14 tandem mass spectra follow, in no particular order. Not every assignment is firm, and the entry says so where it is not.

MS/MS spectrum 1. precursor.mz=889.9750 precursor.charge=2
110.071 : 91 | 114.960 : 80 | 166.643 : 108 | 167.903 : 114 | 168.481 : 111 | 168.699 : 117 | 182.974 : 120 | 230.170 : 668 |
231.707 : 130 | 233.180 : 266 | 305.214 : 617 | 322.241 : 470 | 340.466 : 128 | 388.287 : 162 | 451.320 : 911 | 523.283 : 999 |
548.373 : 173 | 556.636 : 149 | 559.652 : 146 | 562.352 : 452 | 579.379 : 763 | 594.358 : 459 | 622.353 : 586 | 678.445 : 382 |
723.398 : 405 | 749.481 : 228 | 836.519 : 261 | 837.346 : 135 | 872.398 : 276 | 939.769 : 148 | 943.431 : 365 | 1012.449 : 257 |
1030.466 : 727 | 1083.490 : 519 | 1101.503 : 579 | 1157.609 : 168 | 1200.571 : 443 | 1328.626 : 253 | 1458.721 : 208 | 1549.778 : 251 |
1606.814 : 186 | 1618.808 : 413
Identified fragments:
305.214	intact tag
451.320	y1
523.283	b1
562.352	y2-NH3
579.379	y2
594.358	a2
622.353	b2
678.445	y3
723.398	b3
749.481	y4
836.519	y5
872.398	b4
943.431	b5
1012.449	b6-H2O
1030.466	b6
1083.490	b7-H2O
1101.503	b7
1200.571	b8
1328.626	b9
Top hit: [+304.2071]-W[+31.9898]VTC[+45.9877]ASAVQK[+304.2071] [toss-up]

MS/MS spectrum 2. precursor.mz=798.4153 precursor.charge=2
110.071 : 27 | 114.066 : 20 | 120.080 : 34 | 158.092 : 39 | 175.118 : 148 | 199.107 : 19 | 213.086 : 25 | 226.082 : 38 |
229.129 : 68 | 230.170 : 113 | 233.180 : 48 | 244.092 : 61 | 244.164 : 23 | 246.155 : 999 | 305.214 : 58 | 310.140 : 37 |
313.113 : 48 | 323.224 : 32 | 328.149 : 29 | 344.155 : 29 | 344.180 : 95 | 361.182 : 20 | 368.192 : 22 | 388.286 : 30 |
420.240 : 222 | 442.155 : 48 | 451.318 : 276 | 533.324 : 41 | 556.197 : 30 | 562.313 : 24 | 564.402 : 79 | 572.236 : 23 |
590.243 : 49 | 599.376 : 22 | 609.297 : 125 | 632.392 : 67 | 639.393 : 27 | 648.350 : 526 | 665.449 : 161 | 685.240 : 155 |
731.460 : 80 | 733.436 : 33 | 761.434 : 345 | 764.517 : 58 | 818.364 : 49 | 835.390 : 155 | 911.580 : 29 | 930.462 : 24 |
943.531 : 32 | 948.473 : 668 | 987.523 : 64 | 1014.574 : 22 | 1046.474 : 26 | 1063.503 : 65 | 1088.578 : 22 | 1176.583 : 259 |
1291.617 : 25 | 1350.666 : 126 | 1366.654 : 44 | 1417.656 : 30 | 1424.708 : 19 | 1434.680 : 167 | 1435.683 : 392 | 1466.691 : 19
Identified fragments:
120.080	imm. F
158.092	y1-NH3
175.118	y1
229.129	y2-NH3
246.155	y2
305.214	intact tag
310.140	internal PET-H2O
328.149	internal PET
344.155	y3-NH3
361.182	y3
420.240	b1
533.324	b2
590.243	internal PETFD
609.297	y5
648.350	b3
733.436	a4
761.434	b4
818.364	y7-NH3
835.390	y7
930.462	y8-H2O
948.473	y8
987.523	b6
1046.474	y9-NH3
1063.503	y9
1088.578	b7
1176.583	y10
1350.666	b9
Top hit: (tmtpro)-DIDLPETFDAR [near certain]
Mods: a TMTpro tag on the N-terminus
Mass error: -0.2 ppm
Matched intensity: 64%
Backbone bonds with an ion: 9 of 10
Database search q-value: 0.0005

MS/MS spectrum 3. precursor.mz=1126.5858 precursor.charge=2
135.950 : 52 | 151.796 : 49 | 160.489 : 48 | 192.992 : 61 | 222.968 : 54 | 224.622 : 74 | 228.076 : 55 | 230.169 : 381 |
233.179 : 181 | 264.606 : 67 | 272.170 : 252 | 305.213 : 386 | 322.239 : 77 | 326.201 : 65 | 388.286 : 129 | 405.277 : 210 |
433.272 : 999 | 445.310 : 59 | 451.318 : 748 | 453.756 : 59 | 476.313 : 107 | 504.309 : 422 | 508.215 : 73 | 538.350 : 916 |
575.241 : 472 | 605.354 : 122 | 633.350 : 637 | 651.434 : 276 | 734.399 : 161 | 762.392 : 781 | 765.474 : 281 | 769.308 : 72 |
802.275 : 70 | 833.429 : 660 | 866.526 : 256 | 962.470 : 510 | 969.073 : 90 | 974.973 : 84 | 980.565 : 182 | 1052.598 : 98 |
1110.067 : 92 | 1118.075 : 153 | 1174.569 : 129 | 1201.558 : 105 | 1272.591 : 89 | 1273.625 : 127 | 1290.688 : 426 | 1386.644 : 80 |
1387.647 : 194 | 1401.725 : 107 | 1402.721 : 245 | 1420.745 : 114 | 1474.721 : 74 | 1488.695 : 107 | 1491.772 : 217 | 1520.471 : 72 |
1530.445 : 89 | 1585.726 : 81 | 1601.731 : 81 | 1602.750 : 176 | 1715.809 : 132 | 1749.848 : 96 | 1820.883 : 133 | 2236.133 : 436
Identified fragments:
305.213	intact tag
405.277	a1
433.272	b1
451.318	y1
476.313	a2
504.309	b2
538.350	y2
605.354	a3
633.350	b3
651.434	y3
734.399	a4
762.392	b4
765.474	y4
833.429	b5
866.526	y5
962.470	b6
980.565	y6
1118.075	p-NH3²⁺
1201.558	b8
1272.591	b9
1290.688	y9
1386.644	b10
1401.725	y10-H2O
1402.721	y10-NH3
1601.731	b12
Top hit: (tmtpro)-QAEEAEE(-h2o)QANTNLSK(tmtpro) [very likely]
Mods: a TMTpro tag on the N-terminus, dehydration on E7 and a TMTpro tag on K15
Mass error: -0.3 ppm
Matched intensity: 65%
Backbone bonds with an ion: 13 of 14
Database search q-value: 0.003

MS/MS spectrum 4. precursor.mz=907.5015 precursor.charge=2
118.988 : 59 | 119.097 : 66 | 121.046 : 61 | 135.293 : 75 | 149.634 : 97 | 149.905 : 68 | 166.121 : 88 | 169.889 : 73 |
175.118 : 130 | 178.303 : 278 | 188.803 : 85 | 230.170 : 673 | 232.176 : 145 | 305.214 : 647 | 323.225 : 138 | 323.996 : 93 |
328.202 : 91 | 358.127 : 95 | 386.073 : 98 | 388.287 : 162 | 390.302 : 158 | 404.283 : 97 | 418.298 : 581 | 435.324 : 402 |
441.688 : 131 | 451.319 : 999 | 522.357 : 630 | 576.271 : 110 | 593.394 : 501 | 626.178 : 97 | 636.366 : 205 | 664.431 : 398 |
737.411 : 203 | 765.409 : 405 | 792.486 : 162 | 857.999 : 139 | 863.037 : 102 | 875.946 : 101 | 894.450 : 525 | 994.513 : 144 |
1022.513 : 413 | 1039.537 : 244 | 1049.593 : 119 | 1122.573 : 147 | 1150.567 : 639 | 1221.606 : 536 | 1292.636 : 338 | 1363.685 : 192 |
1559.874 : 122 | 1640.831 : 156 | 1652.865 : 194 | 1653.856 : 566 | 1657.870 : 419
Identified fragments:
305.214	intact tag
390.302	a1
418.298	b1
451.319	y1
522.357	y2
593.394	y3
636.366	b2
664.431	y4
737.411	a3
765.409	b3
792.486	y5
894.450	b4
994.513	a5
1022.513	b5
1049.593	y7
1122.573	a6
1150.567	b6
1221.606	b7
1292.636	b8
1363.685	b9
Top hit: (tmtpro)-LW(diox)EEQQAAAK(tmtpro) [very likely]
Mods: a TMTpro tag on the N-terminus, dioxidation on W2 and a TMTpro tag on K10
Mass error: +1.0 ppm
Matched intensity: 59%
Backbone bonds with an ion: 9 of 9
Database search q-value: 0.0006

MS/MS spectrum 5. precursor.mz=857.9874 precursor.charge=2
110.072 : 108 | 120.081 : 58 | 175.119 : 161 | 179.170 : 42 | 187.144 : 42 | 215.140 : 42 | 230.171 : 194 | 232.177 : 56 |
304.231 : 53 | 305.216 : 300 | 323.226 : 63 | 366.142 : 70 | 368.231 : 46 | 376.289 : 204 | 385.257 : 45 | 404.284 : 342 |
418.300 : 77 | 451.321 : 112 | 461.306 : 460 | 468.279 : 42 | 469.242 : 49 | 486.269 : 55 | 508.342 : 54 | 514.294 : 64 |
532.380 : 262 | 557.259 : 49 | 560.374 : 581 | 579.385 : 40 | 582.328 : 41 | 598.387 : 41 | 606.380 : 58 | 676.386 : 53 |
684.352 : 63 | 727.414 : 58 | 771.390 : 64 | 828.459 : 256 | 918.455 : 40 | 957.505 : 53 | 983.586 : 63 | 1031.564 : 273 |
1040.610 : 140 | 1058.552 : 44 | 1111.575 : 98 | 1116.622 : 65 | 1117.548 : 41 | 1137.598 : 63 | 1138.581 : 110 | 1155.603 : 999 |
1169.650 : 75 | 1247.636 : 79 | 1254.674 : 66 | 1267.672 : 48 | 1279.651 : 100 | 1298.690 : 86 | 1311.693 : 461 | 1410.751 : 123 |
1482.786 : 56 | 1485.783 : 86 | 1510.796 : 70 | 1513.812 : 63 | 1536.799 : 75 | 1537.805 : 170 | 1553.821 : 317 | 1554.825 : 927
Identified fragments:
175.119	y1
187.144	internal LT-CO
215.140	internal LT
305.216	intact tag
376.289	a1
404.284	b1
461.306	b2
469.242	y4-NH3
486.269	y4
532.380	a3
557.259	internal PTETGA
560.374	b3
582.328	y5-NH3
727.414	y7
828.459	y8
957.505	y9
1058.552	y10
1116.622	b9
1137.598	y11-H2O
1138.581	y11-NH3
1155.603	y11
1254.674	y12
1311.693	y13
Top hit: (tmtpro)-VGVPTETGALTLN(-nh3)R [likely]

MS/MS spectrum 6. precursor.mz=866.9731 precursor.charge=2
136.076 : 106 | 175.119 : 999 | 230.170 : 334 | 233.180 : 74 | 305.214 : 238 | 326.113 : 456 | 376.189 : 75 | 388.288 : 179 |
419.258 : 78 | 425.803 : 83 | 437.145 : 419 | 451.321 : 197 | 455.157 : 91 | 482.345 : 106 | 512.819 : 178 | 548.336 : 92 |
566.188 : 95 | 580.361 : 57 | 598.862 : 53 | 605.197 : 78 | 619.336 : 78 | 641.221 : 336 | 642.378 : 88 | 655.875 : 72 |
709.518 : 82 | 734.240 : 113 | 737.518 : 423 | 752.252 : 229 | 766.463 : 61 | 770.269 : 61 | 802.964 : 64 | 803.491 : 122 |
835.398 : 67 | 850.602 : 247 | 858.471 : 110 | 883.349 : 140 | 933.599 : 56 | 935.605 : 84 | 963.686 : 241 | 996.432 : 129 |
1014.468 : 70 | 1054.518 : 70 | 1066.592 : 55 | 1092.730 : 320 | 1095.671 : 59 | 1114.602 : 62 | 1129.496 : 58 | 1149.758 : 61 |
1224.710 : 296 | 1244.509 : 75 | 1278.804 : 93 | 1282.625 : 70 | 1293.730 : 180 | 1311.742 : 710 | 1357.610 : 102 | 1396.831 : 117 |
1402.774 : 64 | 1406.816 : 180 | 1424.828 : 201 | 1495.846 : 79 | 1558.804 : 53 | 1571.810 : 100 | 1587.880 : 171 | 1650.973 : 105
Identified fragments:
175.119	y1
305.214	intact tag
326.113	y2
437.145	y3-H2O
455.157	y3
566.188	y4-H2O
641.221	y5
709.518	a1
737.518	b1
752.252	y6-H2O
770.269	y6
850.602	b2
883.349	y7
963.686	b3
996.432	y8
1092.730	b4
1149.758	b5
1278.804	b6
Top hit: [+304.2071]-K[+304.2071]LLEGEEC[+47.9847]R [toss-up]

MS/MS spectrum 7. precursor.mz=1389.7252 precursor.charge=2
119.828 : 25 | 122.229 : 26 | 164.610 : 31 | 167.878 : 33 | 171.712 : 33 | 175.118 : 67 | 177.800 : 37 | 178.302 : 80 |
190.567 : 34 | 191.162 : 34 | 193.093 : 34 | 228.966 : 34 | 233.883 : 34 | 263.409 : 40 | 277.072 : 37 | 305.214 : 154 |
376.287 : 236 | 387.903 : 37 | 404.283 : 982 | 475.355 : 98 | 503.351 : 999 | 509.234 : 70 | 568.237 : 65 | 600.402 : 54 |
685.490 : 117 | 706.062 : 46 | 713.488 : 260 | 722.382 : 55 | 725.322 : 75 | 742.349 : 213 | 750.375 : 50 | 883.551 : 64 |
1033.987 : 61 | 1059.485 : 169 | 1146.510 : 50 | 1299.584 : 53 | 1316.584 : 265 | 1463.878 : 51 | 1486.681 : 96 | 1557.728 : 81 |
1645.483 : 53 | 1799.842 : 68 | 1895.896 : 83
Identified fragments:
175.118	y1
305.214	intact tag
376.287	a1
404.283	b1
475.355	a2
503.351	b2
509.234	internal P(ox)GPP(ox)GA
568.237	internal P(ox)GPQGD
600.402	b3
685.490	a4
713.488	b4
725.322	y7-NH3
742.349	y7
883.551	b6
1059.485	y10
1146.510	y11
1316.584	y13
1486.681	y15
1557.728	y16
1895.896	y20
Top hit: (tmtpro)-VVPLP(ox)GPP(ox)GAAGLP(ox)GSP(ox)GFP(ox)GPQGDR [long shot]

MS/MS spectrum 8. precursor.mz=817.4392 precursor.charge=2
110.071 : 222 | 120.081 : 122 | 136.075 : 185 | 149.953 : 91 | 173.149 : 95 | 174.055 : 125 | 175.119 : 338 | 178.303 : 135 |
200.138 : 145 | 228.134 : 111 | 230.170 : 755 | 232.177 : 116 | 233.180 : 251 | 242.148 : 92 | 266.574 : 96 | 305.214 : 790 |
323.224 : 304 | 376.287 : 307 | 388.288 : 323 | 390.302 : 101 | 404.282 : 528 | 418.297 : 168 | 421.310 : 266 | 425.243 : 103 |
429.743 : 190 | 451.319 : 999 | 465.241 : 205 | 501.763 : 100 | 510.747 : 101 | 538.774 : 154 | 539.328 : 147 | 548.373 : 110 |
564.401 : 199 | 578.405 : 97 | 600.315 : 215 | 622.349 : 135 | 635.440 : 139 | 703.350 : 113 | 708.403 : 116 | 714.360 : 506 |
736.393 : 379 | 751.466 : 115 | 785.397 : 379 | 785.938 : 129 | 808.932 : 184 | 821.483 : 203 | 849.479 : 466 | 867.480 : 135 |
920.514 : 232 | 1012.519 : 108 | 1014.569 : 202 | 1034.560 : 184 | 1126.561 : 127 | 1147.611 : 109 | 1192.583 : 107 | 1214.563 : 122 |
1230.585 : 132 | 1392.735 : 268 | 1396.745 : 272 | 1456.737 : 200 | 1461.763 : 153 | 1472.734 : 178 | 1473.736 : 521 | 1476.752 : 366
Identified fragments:
305.214	intact tag
376.287	a1
404.282	b1
451.319	y1
600.315	y2
622.349	b2
708.403	a3
714.360	y3
736.393	b3
785.397	y4
808.932	p-NH3²⁺
821.483	a4
849.479	b4
920.514	b5
1012.519	y6
1034.560	b6
1230.585	y7
Top hit: [+304.2071]-VW[+31.9898]NLANC[+45.9877]K[+304.2071] [toss-up]

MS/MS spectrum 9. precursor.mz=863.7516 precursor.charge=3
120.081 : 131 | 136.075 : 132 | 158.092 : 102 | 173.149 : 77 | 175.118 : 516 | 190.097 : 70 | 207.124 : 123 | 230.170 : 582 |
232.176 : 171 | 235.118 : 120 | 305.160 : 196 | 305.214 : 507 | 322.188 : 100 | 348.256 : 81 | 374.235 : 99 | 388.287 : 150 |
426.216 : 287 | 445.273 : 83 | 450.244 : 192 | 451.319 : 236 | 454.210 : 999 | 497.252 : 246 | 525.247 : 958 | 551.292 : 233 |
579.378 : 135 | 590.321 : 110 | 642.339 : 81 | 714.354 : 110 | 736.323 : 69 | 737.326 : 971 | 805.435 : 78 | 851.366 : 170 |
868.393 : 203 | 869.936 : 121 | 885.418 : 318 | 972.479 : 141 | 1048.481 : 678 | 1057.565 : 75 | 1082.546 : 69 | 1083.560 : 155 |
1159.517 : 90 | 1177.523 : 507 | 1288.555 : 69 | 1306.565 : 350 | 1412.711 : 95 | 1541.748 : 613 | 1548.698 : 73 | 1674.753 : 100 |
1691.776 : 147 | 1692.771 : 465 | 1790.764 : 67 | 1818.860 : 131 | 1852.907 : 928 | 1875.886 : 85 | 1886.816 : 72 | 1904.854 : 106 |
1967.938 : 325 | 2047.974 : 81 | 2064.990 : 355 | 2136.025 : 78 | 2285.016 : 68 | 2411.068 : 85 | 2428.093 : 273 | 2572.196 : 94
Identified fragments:
120.081	imm. F
136.075	imm. Y
158.092	y1-NH3
175.118	y1
305.160	y2-NH3
305.214	intact tag
322.188	y2
426.216	a1
450.244	y4
454.210	b1
497.252	a2
525.247	b2
551.292	y5
642.339	b6²⁺
714.354	y6
737.326	b4
805.435	internal NK[+304.2071]EE
851.366	b5
868.393	y8-NH3
869.936	y12²⁺
885.418	y8
1048.481	y9
1159.517	y10-H2O
1177.523	y10
1288.555	y11-H2O
1306.565	y11
1412.711	b7
1541.748	b8
1818.860	b10
1852.907	y13
1875.886	b11
1967.938	y14
2047.974	y15-NH3
2064.990	y15
2136.025	y16
Top hit: [+304.2071]-C[+45.9877]APN[+0.9840]NK[+304.2071]EEYNGYTGAFR [likely]; alternatively [+304.2071]-C[+45.9877]APNN[+0.9840]K[+304.2071]EEYNGYTGAFR [long shot]
The doubt is over which residue is modified.

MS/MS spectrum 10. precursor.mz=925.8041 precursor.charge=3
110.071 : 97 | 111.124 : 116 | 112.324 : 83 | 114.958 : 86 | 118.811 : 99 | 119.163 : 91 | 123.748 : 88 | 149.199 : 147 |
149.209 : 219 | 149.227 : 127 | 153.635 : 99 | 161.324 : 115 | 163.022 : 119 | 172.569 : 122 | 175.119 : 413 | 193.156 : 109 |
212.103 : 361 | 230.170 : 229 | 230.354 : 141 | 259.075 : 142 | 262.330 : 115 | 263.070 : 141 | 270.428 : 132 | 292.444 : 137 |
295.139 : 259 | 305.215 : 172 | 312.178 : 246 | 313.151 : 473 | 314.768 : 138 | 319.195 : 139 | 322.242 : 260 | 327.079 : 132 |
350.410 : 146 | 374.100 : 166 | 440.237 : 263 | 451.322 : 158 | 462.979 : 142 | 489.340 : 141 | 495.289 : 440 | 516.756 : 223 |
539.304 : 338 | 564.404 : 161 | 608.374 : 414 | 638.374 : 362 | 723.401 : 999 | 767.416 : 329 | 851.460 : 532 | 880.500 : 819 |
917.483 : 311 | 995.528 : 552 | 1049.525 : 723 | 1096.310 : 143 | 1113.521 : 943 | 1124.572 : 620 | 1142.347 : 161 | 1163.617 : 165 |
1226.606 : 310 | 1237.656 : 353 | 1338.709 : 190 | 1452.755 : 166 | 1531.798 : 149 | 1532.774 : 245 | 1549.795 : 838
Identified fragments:
110.071	imm. H
175.119	y1
212.103	internal PN
263.070	internal M(ox)D
295.139	internal PNT-H2O
305.215	intact tag
312.178	y2
313.151	internal PNT
440.237	y3
495.289	b1
539.304	y4
608.374	b2
638.374	y5
723.401	b3
767.416	y6
851.460	b4
880.500	y7
995.528	y8
1049.525	b6-CH4SO
1113.521	b6
1124.572	y9
1226.606	b7
1237.656	y10
1338.709	y11
1452.755	y12
1531.798	y13-H2O
1532.774	y13-NH3
1549.795	y13
Top hit: (tmtpro)-W(kyn)LDQM(ox)DIPNTLEDLEVVQHR [very likely]
Mods: a TMTpro tag on the N-terminus, oxidation to kynurenine on W1 and oxidation on M5
Mass error: +1.3 ppm
Matched intensity: 70%
Backbone bonds with an ion: 18 of 19
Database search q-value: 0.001

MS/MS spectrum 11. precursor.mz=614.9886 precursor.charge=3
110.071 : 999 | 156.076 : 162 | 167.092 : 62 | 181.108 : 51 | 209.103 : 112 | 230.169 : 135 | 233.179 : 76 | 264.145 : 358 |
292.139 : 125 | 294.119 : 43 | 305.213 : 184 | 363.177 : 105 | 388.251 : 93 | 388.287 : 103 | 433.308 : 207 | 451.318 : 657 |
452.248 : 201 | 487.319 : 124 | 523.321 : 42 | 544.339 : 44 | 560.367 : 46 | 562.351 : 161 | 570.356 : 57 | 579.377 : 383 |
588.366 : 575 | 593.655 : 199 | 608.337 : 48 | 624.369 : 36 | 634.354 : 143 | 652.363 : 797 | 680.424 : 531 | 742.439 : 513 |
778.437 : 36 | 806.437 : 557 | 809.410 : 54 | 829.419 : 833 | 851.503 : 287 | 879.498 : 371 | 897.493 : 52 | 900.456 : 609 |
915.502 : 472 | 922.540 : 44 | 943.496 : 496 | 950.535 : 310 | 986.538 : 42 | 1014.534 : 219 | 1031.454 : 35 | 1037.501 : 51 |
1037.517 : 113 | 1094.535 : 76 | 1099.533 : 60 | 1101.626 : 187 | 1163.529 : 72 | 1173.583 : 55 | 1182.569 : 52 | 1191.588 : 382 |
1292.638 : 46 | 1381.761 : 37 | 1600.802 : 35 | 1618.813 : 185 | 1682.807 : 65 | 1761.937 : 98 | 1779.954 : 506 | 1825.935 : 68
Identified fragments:
110.071	imm. H
181.108	internal HA-CO
209.103	internal HA
292.139	internal PGH
305.213	intact tag
363.177	internal PGHA
433.308	y1-H2O
451.318	y1
452.248	b1
487.319	b2-CH4SO
523.321	a2
562.351	y2-NH3
579.377	y2
588.366	b3-CH4SO
593.655	p-CH4SO³⁺
624.369	a3
634.354	b3-H2O
652.363	b3
680.424	y3
742.439	b5-CH4SO
778.437	a5
806.437	b5
829.419	y4
879.498	b6-CH4SO
900.456	y5
915.502	a6
943.496	b6
950.535	b7-CH4SO
986.538	a7
1014.534	b7
1037.517	y6
1094.535	y7
1099.533	b8-CH4SO
1163.529	b8
1173.583	y8-H2O
1191.588	y8
1292.638	y9
Top hit: [+304.2071]-M[+15.9949]VTPGHAC[+45.9877]TQK[+304.2071] [very likely]

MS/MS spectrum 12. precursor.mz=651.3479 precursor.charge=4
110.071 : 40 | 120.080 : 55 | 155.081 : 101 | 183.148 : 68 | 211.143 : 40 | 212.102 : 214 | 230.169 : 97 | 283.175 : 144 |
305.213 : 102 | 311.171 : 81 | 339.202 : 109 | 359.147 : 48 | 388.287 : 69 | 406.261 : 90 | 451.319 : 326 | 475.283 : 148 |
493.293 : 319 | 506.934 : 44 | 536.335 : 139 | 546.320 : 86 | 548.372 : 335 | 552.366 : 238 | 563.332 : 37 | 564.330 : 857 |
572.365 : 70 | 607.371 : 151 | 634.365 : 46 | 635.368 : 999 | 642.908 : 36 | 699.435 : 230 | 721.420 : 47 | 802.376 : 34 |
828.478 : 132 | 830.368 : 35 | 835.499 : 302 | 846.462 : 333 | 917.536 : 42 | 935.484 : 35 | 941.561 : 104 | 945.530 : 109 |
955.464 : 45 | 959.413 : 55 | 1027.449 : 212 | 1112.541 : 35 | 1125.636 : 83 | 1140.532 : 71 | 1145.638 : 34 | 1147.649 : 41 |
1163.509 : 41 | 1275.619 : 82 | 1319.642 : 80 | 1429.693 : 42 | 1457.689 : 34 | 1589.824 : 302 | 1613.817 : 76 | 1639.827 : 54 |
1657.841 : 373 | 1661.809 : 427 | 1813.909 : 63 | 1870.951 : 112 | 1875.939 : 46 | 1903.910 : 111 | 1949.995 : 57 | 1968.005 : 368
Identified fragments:
120.080	imm. F
155.081	internal PG
183.148	internal PL-CO
211.143	internal PL
212.102	internal PGG
305.213	intact tag
311.171	internal PGGV
339.202	internal PLQ
406.261	b1
451.319	y1
475.283	b2-H2O
493.293	b2
536.335	a3
546.320	b3-H2O
552.366	y2
564.330	b3
607.371	a4
635.368	b4
699.435	y3
828.478	y4
846.462	b7
917.536	a8
941.561	y5
945.530	b8
1319.642	y8
1429.693	y9-H2O
1639.827	y11-H2O
1657.841	y11
1661.809	b14
1870.951	y14
1949.995	y15-H2O
1968.005	y15
Top hit: (tmtpro)-TSAAPGGVPLQPQDLEFTK(tmtpro) with a calcium ion in place of two protons (+37.947 Da); the site is not settled [very likely]

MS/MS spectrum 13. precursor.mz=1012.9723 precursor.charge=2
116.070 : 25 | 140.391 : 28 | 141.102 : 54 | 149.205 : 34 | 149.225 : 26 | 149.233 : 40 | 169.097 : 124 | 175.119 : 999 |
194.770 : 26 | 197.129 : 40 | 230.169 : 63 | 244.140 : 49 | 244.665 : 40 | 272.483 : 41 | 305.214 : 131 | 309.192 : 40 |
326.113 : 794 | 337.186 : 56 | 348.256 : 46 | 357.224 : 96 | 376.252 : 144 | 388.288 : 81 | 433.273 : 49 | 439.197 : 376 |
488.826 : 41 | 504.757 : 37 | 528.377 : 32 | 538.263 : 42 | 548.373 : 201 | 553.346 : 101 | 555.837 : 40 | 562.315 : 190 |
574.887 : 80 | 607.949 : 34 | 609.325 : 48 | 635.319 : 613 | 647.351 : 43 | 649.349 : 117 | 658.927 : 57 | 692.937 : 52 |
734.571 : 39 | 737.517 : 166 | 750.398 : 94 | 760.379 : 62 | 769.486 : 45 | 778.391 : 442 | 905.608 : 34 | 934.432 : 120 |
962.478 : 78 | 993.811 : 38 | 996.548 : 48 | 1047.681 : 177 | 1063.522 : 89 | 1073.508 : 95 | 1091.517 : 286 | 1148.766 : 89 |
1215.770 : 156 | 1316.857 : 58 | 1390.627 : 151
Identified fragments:
175.119	y1
197.129	internal PV
305.214	intact tag
326.113	y2
348.256	a1
376.252	b1
433.273	b2
439.197	y3
538.263	y4
562.315	b3
609.325	internal PSDPVL
635.319	y5
649.349	b4
750.398	a5
760.379	b5-H2O
778.391	b5
934.432	y8
962.478	b7
1063.522	a8
1073.508	b8-H2O
1091.517	b8
1390.627	b11
Top hit: [+304.2071]-AGESEPSEPSDPVLC[+47.9847]R [toss-up]

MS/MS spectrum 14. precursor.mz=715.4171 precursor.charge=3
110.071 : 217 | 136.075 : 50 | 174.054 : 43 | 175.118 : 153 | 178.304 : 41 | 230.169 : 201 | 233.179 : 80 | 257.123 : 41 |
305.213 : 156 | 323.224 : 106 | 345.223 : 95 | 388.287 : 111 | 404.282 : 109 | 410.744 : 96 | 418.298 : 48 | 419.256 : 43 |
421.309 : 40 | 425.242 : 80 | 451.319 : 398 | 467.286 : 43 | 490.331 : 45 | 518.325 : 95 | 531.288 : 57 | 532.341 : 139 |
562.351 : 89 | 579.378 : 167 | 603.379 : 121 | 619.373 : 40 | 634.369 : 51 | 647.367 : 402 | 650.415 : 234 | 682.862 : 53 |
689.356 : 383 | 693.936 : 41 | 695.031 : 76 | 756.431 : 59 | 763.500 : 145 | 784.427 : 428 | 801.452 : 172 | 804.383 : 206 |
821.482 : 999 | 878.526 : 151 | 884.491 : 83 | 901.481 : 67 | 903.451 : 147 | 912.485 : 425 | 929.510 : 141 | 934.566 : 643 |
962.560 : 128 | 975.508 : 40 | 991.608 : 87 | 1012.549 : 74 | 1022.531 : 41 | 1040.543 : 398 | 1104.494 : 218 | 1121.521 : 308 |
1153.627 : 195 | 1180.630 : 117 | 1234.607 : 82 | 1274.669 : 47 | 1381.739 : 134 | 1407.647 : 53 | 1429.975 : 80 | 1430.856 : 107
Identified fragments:
110.071	imm. H
305.213	intact tag
419.256	b2
451.319	y1
490.331	a3
518.325	b3
562.351	y2-NH3
579.378	y2
619.373	a4
647.367	b4
650.415	y3
682.862	b10-NH3²⁺
756.431	a5
763.500	y4
784.427	b5
878.526	y5
884.491	a6
912.485	b6
991.608	y6
1012.549	a7
1022.531	b7-H2O
1040.543	b7
1153.627	b8
1381.739	b10
Top hit: (tmtpro)-GGVEHQQLLDLAQK(tmtpro) [near certain]
Mods: a TMTpro tag on the N-terminus and a TMTpro tag on K14
Mass error: +2.2 ppm
Matched intensity: 42%
Backbone bonds with an ion: 12 of 13
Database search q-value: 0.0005

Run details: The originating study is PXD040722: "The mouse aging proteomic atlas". Source species: Mus musculus. Protease: trypsin. Acquisition was done on Orbitrap Fusion Lumos.